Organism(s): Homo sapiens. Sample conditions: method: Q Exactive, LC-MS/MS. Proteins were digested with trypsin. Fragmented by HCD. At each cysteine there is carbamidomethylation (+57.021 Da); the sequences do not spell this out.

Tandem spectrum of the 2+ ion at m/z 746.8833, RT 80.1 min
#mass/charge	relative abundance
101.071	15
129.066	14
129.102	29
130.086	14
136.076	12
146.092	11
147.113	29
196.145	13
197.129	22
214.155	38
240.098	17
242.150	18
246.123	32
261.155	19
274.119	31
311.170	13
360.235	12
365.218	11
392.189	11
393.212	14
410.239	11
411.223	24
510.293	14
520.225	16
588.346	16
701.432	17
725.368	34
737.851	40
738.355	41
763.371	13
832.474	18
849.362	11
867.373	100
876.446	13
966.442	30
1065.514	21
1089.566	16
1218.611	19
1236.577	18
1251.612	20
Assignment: QLSVVVPSYN[Deamidated]EEK, confident, 99%
Modified residues: deamidation on N10 | Elemental formula: C66H105N15O24 | Intensity explained: 50% | Protein's organism: Homo sapiens | Precursor neutral mass: 1491.752 Da | Stretches of unproven order: Q1-L2, S3-V4, P7-Y9, N10-E12
Matched peaks:
m/z 101.07: a1
m/z 129.10: y1-H2O
m/z 130.09: y1-NH3
m/z 136.08: imm Y
m/z 147.11: y1
m/z 197.13: VP internal
m/z 214.16: a2
m/z 242.15: b2
m/z 311.17: b3-H2O
m/z 410.24: b4-H2O
m/z 411.22: b4-NH3
m/z 510.29: b5-NH3
m/z 520.23: y4
m/z 849.36: y7-H2O
m/z 867.37: y7
m/z 966.44: y8
m/z 1065.51: y9
m/z 1251.61: y11